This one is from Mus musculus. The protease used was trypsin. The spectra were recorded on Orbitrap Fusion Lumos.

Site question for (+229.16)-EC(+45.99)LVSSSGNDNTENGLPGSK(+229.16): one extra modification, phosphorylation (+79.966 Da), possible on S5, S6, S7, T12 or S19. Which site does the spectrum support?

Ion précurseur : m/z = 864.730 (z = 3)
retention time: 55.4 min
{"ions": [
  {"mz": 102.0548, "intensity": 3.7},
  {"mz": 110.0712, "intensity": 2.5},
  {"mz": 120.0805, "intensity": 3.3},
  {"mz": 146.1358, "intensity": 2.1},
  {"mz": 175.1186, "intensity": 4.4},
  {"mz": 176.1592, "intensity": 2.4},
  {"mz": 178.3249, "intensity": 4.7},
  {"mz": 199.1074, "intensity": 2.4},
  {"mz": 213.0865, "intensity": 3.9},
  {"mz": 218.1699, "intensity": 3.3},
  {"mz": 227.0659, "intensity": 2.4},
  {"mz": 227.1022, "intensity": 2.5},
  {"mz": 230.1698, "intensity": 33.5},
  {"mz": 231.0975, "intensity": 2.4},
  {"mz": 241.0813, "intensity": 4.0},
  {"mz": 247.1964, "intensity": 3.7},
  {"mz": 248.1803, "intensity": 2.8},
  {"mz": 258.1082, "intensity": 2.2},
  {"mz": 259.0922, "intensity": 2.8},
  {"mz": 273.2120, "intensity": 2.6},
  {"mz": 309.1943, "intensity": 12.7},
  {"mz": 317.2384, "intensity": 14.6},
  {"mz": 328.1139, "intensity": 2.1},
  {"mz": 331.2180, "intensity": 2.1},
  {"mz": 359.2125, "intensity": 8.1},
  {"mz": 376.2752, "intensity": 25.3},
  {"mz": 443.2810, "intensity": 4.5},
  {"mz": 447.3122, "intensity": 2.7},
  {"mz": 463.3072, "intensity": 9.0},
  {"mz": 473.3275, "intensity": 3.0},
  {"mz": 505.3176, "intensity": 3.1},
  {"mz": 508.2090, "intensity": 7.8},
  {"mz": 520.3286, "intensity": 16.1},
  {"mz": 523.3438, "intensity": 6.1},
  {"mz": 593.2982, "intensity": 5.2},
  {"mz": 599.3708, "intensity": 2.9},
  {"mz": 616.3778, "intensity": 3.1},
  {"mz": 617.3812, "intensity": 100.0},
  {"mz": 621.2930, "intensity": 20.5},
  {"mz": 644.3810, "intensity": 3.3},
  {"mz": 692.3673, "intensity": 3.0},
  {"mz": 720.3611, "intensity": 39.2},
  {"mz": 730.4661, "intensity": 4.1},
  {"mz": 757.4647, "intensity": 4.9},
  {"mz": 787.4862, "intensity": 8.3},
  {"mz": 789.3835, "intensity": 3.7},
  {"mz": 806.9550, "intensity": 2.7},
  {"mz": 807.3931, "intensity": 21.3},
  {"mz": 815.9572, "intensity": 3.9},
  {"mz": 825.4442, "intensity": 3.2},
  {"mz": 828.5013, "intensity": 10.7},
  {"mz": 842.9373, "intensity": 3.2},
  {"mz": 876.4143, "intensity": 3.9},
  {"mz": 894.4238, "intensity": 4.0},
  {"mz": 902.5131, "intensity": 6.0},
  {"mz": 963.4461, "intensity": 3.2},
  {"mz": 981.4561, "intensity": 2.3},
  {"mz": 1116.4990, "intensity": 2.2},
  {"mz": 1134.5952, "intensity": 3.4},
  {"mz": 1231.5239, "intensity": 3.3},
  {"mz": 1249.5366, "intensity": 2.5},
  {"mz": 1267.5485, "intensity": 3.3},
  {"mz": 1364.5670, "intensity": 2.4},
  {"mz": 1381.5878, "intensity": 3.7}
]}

When tested against b7 at 981.4561, b10 at 1267.5485 and b11 at 1381.5878, the placement at T12 holds and the placement at S7 does not. b6 at 894.4238, b10 at 1267.5485 and b11 at 1381.5878 will fit T12 but will not fit S6. Fits T12, not S5: b5 at 807.3931, b6 at 894.4238 and b11 at 1381.5878. The position is T12, as in (+229.16)-EC(+45.99)LVSSSGNDNT(+79.97)ENGLPGSK(+229.16).

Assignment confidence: almost certain
Interpreted peaks: 102.0548 immonium E, 230.1698 tag ion, 309.1943 y4++, 331.2180 a1, 359.2125 b1, 376.2752 y1, 463.3072 y2, 508.2090 b2, 520.3286 y3, 593.2982 a3, 599.3708 y4-H2O, 617.3812 y4, 621.2930 b3, 692.3673 a4, 720.3611 b4, 730.4661 y5, 787.4862 y6, 789.3835 b5-H2O, 807.3931 b5, 876.4143 b6-H2O, 894.4238 b6, 963.4461 b7-H2O, 981.4561 b7, 1249.5366 b10-H2O, 1267.5485 b10, 1364.5670 b11-NH3, 1381.5878 b11